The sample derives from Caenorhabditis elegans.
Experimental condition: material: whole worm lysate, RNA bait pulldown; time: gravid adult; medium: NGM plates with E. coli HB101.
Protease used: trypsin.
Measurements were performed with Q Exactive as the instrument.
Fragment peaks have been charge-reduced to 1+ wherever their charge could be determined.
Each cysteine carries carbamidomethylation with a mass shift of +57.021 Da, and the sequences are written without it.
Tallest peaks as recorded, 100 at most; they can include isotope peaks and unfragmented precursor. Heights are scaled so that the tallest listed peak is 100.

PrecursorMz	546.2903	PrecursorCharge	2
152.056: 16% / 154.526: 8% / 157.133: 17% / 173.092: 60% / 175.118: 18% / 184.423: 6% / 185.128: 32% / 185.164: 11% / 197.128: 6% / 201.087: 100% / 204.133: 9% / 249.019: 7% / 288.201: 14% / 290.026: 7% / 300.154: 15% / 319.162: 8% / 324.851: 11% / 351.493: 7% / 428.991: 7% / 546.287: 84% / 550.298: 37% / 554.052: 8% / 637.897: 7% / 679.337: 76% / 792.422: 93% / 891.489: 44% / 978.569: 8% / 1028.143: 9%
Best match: AEVLEFVER (confidence 0.99)
Mods: none
Monoisotopic mass: 1090.5659 Da
Source protein: Endocytosis protein RME-8 (rme-8, G5ED36)
Observed mass: 1090.566 Da
Residues whose order the peaks leave open: A1-E2, F6-E8
Assignments:
b2: 201.09
y6: 792.42
precursor++: 546.29
y5: 679.34
a2: 173.09
y7: 891.49
y4: 550.30
y1: 175.12
b3: 300.15